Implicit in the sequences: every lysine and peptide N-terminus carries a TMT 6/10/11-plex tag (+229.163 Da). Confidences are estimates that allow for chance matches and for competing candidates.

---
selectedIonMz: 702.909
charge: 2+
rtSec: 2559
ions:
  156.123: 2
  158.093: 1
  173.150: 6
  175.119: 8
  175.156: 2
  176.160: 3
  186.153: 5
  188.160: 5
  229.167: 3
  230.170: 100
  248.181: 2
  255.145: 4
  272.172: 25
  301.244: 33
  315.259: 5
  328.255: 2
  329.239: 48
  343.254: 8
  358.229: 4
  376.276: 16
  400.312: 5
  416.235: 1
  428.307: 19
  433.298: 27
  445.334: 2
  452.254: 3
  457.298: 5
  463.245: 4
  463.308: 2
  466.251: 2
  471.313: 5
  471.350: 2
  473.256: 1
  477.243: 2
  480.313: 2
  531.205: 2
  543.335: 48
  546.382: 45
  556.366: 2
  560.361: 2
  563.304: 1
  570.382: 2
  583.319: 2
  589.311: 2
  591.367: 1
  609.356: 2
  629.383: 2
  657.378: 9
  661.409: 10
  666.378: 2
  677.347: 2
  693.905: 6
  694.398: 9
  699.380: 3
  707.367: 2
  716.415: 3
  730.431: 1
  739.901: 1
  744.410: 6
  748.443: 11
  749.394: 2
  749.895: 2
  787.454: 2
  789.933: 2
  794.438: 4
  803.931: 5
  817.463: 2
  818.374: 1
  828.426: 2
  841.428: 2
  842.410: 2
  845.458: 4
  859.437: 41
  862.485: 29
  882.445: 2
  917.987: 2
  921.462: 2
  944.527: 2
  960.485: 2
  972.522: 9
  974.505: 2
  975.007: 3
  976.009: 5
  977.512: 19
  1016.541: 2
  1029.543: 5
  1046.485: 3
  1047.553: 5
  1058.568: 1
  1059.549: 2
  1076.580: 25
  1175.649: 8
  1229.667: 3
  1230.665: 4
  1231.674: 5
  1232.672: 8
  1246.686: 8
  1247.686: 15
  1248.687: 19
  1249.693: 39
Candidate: VVDNSDLGK
Reliability: 99%
Modified residues: only the fixed ones; Cleavages seen: 8 of 8; Protein match: Large ribosomal subunit protein uL14m (mRpL14, Q9W4Z2); Taxon: Drosophila melanogaster; Stretches of unproven order: none
Marked peaks:
230.170	intact tag
301.244	a1
329.239	b1
376.276	y1
400.312	a2
428.307	b2
433.298	y2
543.335	b3
546.382	y3
629.383	a4
657.378	b4
661.409	y4
693.905	p-H2O^2
694.398	p-NH3^2
716.415	a5
730.431	y5-H2O
744.410	b5
748.443	y5
841.428	b6-H2O
842.410	b6-NH3
845.458	y6-NH3
859.437	b6
862.485	y6
944.527	a7
960.485	y7-NH3
972.522	b7
977.512	y7
1029.543	b8
1058.568	y8-H2O
1059.549	y8-NH3
1076.580	y8

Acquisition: The sample was prepared from Drosophila melanogaster. Proteins were digested with trypsin. Note that the data were acquired on Orbitrap Fusion with HCD fragmentation.